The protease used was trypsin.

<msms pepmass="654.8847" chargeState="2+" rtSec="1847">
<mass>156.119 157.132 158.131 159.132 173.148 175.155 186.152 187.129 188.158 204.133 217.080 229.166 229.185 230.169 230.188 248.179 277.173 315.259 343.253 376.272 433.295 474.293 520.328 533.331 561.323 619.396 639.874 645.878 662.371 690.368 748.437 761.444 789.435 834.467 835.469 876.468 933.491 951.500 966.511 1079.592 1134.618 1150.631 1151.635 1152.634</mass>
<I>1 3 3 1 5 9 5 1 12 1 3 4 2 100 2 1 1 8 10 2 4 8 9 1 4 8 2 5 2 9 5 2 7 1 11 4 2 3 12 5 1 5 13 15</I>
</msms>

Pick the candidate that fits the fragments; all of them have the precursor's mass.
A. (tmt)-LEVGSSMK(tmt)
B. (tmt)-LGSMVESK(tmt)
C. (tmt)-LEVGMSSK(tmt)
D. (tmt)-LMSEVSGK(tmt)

D. How many b and y ions match? 4 for A, 4 for B, 4 for C and 14 for D.

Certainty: 99%
Labelled peaks: 376.272 [y1 +K(tmt)]; 433.295 [y2 +G]; 520.328 [y3 +S]; 619.396 [y4 +V]; 748.437 [y5 +E]; 835.469 [y6 +S]; 966.511 [y7 +M]; 343.253 [b1 +(tmt)-L]; 474.293 [b2 +M]; 561.323 [b3 +S]; 690.368 [b4 +E]; 789.435 [b5 +V]; 876.468 [b6 +S]; 933.491 [b7 +G]; 315.259 [a1]; 533.331 [a3]; 662.371 [a4]; 761.444 [a5]; 645.878 [precursor-H2O++]; 230.169 [tag ion]